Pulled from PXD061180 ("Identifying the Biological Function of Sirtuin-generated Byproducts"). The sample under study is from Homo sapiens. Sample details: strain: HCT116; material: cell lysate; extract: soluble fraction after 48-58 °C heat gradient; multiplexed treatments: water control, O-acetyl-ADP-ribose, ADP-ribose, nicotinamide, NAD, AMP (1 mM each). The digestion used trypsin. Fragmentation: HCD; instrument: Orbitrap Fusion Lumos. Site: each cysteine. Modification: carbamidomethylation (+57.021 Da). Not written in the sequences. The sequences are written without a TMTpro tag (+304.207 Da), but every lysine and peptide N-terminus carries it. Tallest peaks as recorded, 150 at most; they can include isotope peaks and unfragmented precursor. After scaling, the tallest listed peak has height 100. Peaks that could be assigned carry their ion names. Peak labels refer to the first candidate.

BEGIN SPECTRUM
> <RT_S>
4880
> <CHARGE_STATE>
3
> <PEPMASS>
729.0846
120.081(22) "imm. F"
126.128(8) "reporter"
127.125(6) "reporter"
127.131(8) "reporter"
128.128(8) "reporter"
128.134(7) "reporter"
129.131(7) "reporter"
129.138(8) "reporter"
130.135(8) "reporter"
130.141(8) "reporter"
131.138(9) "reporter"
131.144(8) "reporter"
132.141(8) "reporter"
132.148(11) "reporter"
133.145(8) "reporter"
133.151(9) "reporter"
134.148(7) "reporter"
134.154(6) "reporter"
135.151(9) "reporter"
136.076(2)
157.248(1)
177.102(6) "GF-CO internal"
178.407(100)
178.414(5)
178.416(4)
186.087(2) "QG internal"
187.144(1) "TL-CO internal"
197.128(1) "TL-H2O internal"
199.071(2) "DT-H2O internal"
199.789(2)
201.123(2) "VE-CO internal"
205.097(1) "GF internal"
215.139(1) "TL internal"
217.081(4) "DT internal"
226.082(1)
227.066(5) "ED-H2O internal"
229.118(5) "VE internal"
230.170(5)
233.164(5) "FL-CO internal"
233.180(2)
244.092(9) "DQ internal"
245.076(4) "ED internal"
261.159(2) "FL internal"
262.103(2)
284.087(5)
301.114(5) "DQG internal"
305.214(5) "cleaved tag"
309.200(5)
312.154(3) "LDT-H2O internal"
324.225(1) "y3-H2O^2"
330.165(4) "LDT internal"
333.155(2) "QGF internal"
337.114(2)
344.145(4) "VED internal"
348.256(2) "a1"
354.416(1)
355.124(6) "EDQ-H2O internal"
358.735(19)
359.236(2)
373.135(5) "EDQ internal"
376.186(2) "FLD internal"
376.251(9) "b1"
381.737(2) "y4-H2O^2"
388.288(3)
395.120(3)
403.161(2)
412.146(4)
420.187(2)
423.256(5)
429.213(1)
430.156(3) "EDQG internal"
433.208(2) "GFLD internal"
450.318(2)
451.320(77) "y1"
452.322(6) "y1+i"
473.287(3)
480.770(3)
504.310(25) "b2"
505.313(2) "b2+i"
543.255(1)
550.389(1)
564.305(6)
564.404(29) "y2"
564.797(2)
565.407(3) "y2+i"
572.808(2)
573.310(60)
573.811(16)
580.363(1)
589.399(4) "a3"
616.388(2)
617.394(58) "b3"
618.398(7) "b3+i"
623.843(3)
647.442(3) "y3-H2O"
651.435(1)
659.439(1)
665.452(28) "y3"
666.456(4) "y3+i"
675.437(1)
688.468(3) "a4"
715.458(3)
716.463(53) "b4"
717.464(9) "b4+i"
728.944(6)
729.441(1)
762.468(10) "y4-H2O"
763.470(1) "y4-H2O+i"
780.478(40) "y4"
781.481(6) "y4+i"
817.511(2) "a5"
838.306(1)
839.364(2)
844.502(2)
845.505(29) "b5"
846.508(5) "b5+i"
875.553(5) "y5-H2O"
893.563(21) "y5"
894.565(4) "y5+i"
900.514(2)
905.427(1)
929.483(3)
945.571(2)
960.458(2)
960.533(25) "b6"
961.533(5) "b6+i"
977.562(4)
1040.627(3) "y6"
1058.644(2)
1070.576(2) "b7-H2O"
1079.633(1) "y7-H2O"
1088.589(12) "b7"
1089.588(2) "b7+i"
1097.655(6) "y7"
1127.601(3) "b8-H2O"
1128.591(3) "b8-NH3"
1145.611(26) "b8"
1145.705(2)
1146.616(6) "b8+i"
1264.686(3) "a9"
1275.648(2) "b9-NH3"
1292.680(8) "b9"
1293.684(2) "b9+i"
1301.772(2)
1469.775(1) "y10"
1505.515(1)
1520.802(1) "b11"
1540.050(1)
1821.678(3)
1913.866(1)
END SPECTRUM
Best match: AQLVEDQGFLDTLK
How sure: 99%
Other contenders: none
PTMs: only the fixed ones
Chemical formula: C86[13C]14H163N19[15N]4O30
Calculated mass: 2184.2287 Da
Error: +1.5 ppm
Share of listed intensity explained: 72%
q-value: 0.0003
Organism: Homo sapiens
Precursor neutral mass: 2184.232 Da
Residues the ladder does not order: none